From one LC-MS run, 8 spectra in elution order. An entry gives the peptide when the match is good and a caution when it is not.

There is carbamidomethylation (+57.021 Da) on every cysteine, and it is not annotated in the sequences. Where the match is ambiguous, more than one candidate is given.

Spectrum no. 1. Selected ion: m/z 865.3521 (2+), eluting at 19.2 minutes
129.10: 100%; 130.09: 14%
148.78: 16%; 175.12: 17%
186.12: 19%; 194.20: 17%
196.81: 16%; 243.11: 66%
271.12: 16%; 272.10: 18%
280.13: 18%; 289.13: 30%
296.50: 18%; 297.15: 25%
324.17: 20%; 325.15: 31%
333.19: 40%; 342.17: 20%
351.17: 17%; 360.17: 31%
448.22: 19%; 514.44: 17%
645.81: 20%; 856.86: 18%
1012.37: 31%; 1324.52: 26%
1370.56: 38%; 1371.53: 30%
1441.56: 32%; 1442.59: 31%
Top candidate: CKATEQFCCPDTGR [0.90]
Precursor error: -7.0 ppm; Explained intensity: 32%; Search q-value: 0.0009; Neutral mass: 1728.690 Da
What each peak is:
129.10: 100% ?; 130.09: 14% ?
148.78: 16% ?; 175.12: 17% y1
186.12: 19% ?; 194.20: 17% ?
196.81: 16% ?; 243.11: 66% ?
271.12: 16% b2-H2O; 272.10: 18% b2-NH3
280.13: 18% ?; 289.13: 30% b2
296.50: 18% ?; 297.15: 25% ?
324.17: 20% ?; 325.15: 31% ?
333.19: 40% y3; 342.17: 20% ?
351.17: 17% ?; 360.17: 31% b3
448.22: 19% y4; 514.44: 17% ?
645.81: 20% ?; 856.86: 18% prec-NH3^2
1012.37: 31% ?; 1324.52: 26% ?
1370.56: 38% y11; 1371.53: 30% ?
1441.56: 32% y12; 1442.59: 31% ?

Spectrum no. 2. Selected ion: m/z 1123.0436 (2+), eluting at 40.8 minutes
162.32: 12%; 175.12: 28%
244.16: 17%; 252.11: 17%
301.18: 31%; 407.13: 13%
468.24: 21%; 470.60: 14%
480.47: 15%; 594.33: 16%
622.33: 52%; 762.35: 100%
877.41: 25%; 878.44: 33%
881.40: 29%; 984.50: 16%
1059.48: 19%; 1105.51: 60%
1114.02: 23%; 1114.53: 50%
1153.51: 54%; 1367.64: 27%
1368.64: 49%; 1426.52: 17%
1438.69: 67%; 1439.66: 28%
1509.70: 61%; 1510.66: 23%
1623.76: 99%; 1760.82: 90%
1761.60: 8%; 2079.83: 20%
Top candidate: KNEIHNAATIFEDNLGSSER [0.90]
Precursor error: -2.0 ppm; Explained intensity: 57%; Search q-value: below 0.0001; Neutral mass: 2244.073 Da
What each peak is:
162.32: 12% ?; 175.12: 28% y1
244.16: 17% ?; 252.11: 17% internal HN
301.18: 31% ?; 407.13: 13% ?
468.24: 21% b4-NH3; 470.60: 14% ?
480.47: 15% ?; 594.33: 16% ?
622.33: 52% b5; 762.35: 100% ?
877.41: 25% y8; 878.44: 33% b8
881.40: 29% ?; 984.50: 16% ?
1059.48: 19% ?; 1105.51: 60% ?
1114.02: 23% prec-H2O^2; 1114.53: 50% prec-NH3^2
1153.51: 54% y10; 1367.64: 27% y12
1368.64: 49% ?; 1426.52: 17% ?
1438.69: 67% y13; 1439.66: 28% ?
1509.70: 61% y14; 1510.66: 23% ?
1623.76: 99% y15; 1760.82: 90% y16
1761.60: 8% ?; 2079.83: 20% ?

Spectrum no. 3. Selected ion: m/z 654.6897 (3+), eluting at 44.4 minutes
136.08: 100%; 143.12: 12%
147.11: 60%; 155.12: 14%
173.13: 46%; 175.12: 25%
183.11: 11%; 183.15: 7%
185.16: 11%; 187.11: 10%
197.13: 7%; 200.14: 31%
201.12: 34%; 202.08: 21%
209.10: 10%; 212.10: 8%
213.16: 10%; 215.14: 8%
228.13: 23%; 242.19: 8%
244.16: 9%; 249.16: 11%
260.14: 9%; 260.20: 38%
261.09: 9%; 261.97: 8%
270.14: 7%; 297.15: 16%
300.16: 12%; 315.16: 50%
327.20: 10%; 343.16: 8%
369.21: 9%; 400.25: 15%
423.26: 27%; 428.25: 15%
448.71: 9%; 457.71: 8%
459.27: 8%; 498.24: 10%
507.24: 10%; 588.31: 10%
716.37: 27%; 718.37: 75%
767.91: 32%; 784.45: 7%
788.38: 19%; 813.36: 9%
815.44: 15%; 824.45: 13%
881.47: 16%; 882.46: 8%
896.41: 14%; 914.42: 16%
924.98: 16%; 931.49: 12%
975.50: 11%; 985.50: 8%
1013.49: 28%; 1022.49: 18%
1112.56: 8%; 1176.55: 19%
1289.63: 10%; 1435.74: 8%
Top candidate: LSNLVPTREEAETVYLK [0.99]
Precursor error: +0.2 ppm; Explained intensity: 61%; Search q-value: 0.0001; Neutral mass: 1961.047 Da
What each peak is:
136.08: 100% imm(Y); 143.12: 12% ?
147.11: 60% y1; 155.12: 14% ?
173.13: 46% a2; 175.12: 25% ?
183.11: 11% b2-H2O; 183.15: 7% ?
185.16: 11% internal LV-CO; 187.11: 10% ?
197.13: 7% internal VP; 200.14: 31% internal NL-CO
201.12: 34% b2; 202.08: 21% internal SN
209.10: 10% ?; 212.10: 8% ?
213.16: 10% internal LV; 215.14: 8% ?
228.13: 23% internal NL; 242.19: 8% y2-H2O
244.16: 9% ?; 249.16: 11% ?
260.14: 9% ?; 260.20: 38% y2
261.09: 9% ?; 261.97: 8% ?
270.14: 7% ?; 297.15: 16% b3-H2O
300.16: 12% ?; 315.16: 50% b3
327.20: 10% internal NLV; 343.16: 8% ?
369.21: 9% ?; 400.25: 15% a4
423.26: 27% y3; 428.25: 15% b4
448.71: 9% ?; 457.71: 8% ?
459.27: 8% ?; 498.24: 10% ?
507.24: 10% ?; 588.31: 10% ?
716.37: 27% ?; 718.37: 75% y12^2
767.91: 32% y13^2; 784.45: 7% ?
788.38: 19% ?; 813.36: 9% ?
815.44: 15% y14-H2O^2; 824.45: 13% y14^2
881.47: 16% y15^2; 882.46: 8% ?
896.41: 14% ?; 914.42: 16% ?
924.98: 16% y16^2; 931.49: 12% ?
975.50: 11% ?; 985.50: 8% ?
1013.49: 28% ?; 1022.49: 18% ?
1112.56: 8% ?; 1176.55: 19% ?
1289.63: 10% ?; 1435.74: 8% y12

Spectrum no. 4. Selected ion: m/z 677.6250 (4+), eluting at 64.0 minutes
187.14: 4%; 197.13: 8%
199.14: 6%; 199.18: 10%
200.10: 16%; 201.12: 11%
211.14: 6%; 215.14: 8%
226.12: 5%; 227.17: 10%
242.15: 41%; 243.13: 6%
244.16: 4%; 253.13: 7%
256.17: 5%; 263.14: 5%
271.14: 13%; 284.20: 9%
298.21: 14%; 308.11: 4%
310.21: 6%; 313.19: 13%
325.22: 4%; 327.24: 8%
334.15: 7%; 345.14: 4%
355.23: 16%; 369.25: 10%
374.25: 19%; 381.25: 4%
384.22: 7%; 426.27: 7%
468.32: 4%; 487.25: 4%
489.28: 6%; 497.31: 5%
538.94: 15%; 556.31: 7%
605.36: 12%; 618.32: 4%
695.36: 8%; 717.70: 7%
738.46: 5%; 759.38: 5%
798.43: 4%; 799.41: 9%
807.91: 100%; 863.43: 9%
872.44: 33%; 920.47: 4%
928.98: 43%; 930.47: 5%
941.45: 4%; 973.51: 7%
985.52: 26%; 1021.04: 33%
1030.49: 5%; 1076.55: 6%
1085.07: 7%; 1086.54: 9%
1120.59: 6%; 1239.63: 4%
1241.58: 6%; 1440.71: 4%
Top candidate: AVALLAQALLEPQFRPEEIEDAKR [0.99]
Precursor error: +0.2 ppm; Explained intensity: 77%; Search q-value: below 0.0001; Neutral mass: 2706.471 Da
What each peak is:
187.14: 4% ?; 197.13: 8% ?
199.14: 6% ?; 199.18: 10% internal LL-CO
200.10: 16% internal AQ; 201.12: 11% ?
211.14: 6% ?; 215.14: 8% internal LE-CO
226.12: 5% internal PQ; 227.17: 10% internal LL
242.15: 41% b3; 243.13: 6% internal LE
244.16: 4% ?; 253.13: 7% ?
256.17: 5% ?; 263.14: 5% ?
271.14: 13% internal AQA; 284.20: 9% internal VAL
298.21: 14% internal ALL; 308.11: 4% ?
310.21: 6% ?; 313.19: 13% internal LAQ
325.22: 4% ?; 327.24: 8% a4
334.15: 7% ?; 345.14: 4% ?
355.23: 16% b4; 369.25: 10% internal ALLA
374.25: 19% y3; 381.25: 4% ?
384.22: 7% internal LAQA; 426.27: 7% internal LLAQ
468.32: 4% b5; 487.25: 4% ?
489.28: 6% y4; 497.31: 5% ?
538.94: 15% y13^3; 556.31: 7% ?
605.36: 12% ?; 618.32: 4% y5
695.36: 8% y11^2; 717.70: 7% ?
738.46: 5% ?; 759.38: 5% y12^2
798.43: 4% ?; 799.41: 9% y13-NH3^2
807.91: 100% y13^2; 863.43: 9% y14-H2O^2
872.44: 33% y14^2; 920.47: 4% y15-NH3^2
928.98: 43% y15^2; 930.47: 5% ?
941.45: 4% ?; 973.51: 7% ?
985.52: 26% y16^2; 1021.04: 33% y17^2
1030.49: 5% ?; 1076.55: 6% y18-NH3^2
1085.07: 7% y18^2; 1086.54: 9% y9
1120.59: 6% y19^2; 1239.63: 4% ?
1241.58: 6% ?; 1440.71: 4% ?

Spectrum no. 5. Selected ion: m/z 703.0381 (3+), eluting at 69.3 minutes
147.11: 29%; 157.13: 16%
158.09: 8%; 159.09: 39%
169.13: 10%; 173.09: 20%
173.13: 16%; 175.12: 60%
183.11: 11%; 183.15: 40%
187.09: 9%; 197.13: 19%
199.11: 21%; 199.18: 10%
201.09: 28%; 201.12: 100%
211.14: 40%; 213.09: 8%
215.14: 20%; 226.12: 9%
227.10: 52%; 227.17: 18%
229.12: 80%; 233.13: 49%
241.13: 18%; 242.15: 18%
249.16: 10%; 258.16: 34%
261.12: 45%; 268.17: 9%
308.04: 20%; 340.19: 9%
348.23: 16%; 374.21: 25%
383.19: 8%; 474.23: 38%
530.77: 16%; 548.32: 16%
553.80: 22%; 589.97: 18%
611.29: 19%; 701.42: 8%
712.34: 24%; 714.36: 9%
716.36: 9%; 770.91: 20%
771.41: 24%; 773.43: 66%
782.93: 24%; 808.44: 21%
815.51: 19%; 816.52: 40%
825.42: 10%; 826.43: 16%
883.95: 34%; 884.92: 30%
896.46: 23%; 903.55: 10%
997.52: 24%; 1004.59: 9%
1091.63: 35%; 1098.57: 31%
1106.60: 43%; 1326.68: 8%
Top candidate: WVPYLLNDPLALTHPSDR [0.90]
Precursor error: +1.3 ppm; Explained intensity: 26%; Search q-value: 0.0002; Neutral mass: 2106.092 Da
What each peak is:
147.11: 29% ?; 157.13: 16% ?
158.09: 8% y1-NH3; 159.09: 39% imm(W)
169.13: 10% ?; 173.09: 20% ?
173.13: 16% ?; 175.12: 60% y1
183.11: 11% ?; 183.15: 40% ?
187.09: 9% ?; 197.13: 19% ?
199.11: 21% ?; 199.18: 10% ?
201.09: 28% ?; 201.12: 100% ?
211.14: 40% ?; 213.09: 8% ?
215.14: 20% ?; 226.12: 9% ?
227.10: 52% ?; 227.17: 18% ?
229.12: 80% ?; 233.13: 49% ?
241.13: 18% ?; 242.15: 18% ?
249.16: 10% ?; 258.16: 34% a2
261.12: 45% ?; 268.17: 9% ?
308.04: 20% ?; 340.19: 9% ?
348.23: 16% ?; 374.21: 25% internal PYL
383.19: 8% ?; 474.23: 38% y4
530.77: 16% ?; 548.32: 16% ?
553.80: 22% y10^2; 589.97: 18% ?
611.29: 19% y5; 701.42: 8% ?
712.34: 24% y6; 714.36: 9% ?
716.36: 9% y13-NH3^2; 770.91: 20% ?
771.41: 24% ?; 773.43: 66% ?
782.93: 24% ?; 808.44: 21% b14-H2O^2
815.51: 19% ?; 816.52: 40% ?
825.42: 10% y7; 826.43: 16% ?
883.95: 34% ?; 884.92: 30% ?
896.46: 23% y8; 903.55: 10% ?
997.52: 24% ?; 1004.59: 9% ?
1091.63: 35% ?; 1098.57: 31% b9
1106.60: 43% y10; 1326.68: 8% ?

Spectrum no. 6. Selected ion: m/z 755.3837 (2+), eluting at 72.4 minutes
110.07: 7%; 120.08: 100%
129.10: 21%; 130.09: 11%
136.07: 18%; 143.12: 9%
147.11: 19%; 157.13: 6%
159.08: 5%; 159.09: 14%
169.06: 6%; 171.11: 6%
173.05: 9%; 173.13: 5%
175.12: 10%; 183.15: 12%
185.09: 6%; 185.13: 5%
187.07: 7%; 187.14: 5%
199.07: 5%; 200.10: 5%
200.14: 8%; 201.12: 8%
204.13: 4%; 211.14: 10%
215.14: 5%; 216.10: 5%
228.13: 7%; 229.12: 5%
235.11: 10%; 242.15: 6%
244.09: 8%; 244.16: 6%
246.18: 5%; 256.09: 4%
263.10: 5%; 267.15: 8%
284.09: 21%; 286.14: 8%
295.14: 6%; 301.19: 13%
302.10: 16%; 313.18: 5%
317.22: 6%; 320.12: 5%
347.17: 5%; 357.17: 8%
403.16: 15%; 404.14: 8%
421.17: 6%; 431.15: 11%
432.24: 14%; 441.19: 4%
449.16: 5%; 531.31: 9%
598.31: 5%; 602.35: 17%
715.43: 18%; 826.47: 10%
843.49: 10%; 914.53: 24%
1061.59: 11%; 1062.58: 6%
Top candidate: EGDFFAQLAVDAVK [0.99]
Precursor error: +1.2 ppm; Explained intensity: 69%; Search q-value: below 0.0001; Neutral mass: 1508.753 Da
What each peak is:
110.07: 7% ?; 120.08: 100% imm(F)
129.10: 21% y1-H2O; 130.09: 11% y1-NH3
136.07: 18% ?; 143.12: 9% internal AV-CO
147.11: 19% y1; 157.13: 6% internal LA-CO
159.08: 5% a2; 159.09: 14% ?
169.06: 6% b2-H2O; 171.11: 6% internal AV
173.05: 9% internal GD; 173.13: 5% ?
175.12: 10% ?; 183.15: 12% ?
185.09: 6% ?; 185.13: 5% internal LA
187.07: 7% b2; 187.14: 5% ?
199.07: 5% ?; 200.10: 5% internal AQ
200.14: 8% ?; 201.12: 8% ?
204.13: 4% ?; 211.14: 10% ?
215.14: 5% ?; 216.10: 5% ?
228.13: 7% ?; 229.12: 5% ?
235.11: 10% internal DF-CO; 242.15: 6% internal QL
244.09: 8% ?; 244.16: 6% ?
246.18: 5% y2; 256.09: 4% ?
263.10: 5% internal DF; 267.15: 8% internal FF-CO
284.09: 21% b3-H2O; 286.14: 8% internal AVD
295.14: 6% internal FF; 301.19: 13% ?
302.10: 16% b3; 313.18: 5% internal AQL
317.22: 6% y3; 320.12: 5% internal GDF
347.17: 5% internal FAQ; 357.17: 8% internal AVDA
403.16: 15% ?; 404.14: 8% ?
421.17: 6% a4; 431.15: 11% b4-H2O
432.24: 14% y4; 441.19: 4% ?
449.16: 5% b4; 531.31: 9% y5
598.31: 5% ?; 602.35: 17% y6
715.43: 18% y7; 826.47: 10% y8-NH3
843.49: 10% y8; 914.53: 24% y9
1061.59: 11% y10; 1062.58: 6% ?

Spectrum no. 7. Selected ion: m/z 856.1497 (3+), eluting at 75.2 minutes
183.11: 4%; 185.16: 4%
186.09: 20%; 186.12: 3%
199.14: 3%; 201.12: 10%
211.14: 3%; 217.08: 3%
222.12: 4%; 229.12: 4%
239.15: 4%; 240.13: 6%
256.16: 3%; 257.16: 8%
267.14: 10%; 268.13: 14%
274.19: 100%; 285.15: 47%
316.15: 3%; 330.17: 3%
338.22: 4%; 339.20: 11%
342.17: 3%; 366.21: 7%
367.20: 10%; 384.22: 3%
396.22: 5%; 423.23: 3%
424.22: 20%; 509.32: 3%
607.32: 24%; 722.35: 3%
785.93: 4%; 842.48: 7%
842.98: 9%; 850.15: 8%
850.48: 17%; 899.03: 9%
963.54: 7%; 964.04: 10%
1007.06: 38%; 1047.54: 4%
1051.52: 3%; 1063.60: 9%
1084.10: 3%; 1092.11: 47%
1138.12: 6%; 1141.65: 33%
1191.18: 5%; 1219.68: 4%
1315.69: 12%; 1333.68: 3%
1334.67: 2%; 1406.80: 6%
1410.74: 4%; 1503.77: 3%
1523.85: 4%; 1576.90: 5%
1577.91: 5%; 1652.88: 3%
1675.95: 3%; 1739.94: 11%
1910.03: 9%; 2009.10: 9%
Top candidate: QGVVGISEIIVRPGLINVDFADVR [0.99]
Precursor error: -0.2 ppm; Explained intensity: 79%; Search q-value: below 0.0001; Neutral mass: 2565.427 Da
What each peak is:
183.11: 4% internal IS-H2O; 185.16: 4% ?
186.09: 20% b2; 186.12: 3% ?
199.14: 3% internal VV; 201.12: 10% internal IS
211.14: 3% ?; 217.08: 3% internal SE
222.12: 4% ?; 229.12: 4% ?
239.15: 4% ?; 240.13: 6% ?
256.16: 3% internal GVV; 257.16: 8% a3
267.14: 10% b3-H2O; 268.13: 14% b3-NH3
274.19: 100% y2; 285.15: 47% b3
316.15: 3% ?; 330.17: 3% internal ISE
338.22: 4% ?; 339.20: 11% ?
342.17: 3% ?; 366.21: 7% b4-H2O
367.20: 10% b4-NH3; 384.22: 3% b4
396.22: 5% ?; 423.23: 3% b5-H2O
424.22: 20% b5-NH3; 509.32: 3% ?
607.32: 24% y5; 722.35: 3% y6
785.93: 4% y14^2; 842.48: 7% y15^2
842.98: 9% y15^2 isotope; 850.15: 8% prec-H2O^3
850.48: 17% prec-NH3^3; 899.03: 9% y16^2
963.54: 7% y17^2; 964.04: 10% y17^2 isotope
1007.06: 38% y18^2; 1047.54: 4% ?
1051.52: 3% ?; 1063.60: 9% y19^2
1084.10: 3% ?; 1092.11: 47% y20^2
1138.12: 6% b22-H2O^2; 1141.65: 33% y21^2
1191.18: 5% y22^2; 1219.68: 4% y23^2
1315.69: 12% y12; 1333.68: 3% ?
1334.67: 2% ?; 1406.80: 6% ?
1410.74: 4% ?; 1503.77: 3% ?
1523.85: 4% ?; 1576.90: 5% ?
1577.91: 5% ?; 1652.88: 3% ?
1675.95: 3% ?; 1739.94: 11% ?
1910.03: 9% ?; 2009.10: 9% ?

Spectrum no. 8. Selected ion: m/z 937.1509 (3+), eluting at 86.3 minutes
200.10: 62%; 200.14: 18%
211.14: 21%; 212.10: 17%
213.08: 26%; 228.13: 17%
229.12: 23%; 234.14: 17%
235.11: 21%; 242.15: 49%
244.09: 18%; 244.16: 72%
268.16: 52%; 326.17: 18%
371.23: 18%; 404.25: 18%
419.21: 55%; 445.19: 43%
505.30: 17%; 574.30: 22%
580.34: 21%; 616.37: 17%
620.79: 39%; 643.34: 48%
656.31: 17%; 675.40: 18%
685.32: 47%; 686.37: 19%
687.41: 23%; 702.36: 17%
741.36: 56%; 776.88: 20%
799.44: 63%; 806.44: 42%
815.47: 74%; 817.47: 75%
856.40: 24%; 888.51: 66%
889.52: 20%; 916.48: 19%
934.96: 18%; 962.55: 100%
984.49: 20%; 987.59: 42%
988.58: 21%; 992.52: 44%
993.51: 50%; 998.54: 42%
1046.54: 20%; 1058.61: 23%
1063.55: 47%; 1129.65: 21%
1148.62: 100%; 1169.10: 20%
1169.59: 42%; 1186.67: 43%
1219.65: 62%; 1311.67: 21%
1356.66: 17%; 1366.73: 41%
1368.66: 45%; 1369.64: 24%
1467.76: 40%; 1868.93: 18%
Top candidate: no reliable match
Neutral mass: 2808.431 Da

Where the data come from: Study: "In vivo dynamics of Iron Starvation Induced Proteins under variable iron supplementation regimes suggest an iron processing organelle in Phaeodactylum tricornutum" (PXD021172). The sample is from Phaeodactylum tricornutum. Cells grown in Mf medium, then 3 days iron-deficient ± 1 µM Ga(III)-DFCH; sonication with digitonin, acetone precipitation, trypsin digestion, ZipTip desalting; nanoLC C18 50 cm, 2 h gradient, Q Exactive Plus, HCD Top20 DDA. Sample details: material: cells. Proteins were proteolysed with trypsin. The experiment used Q Exactive Plus as its mass spectrometer.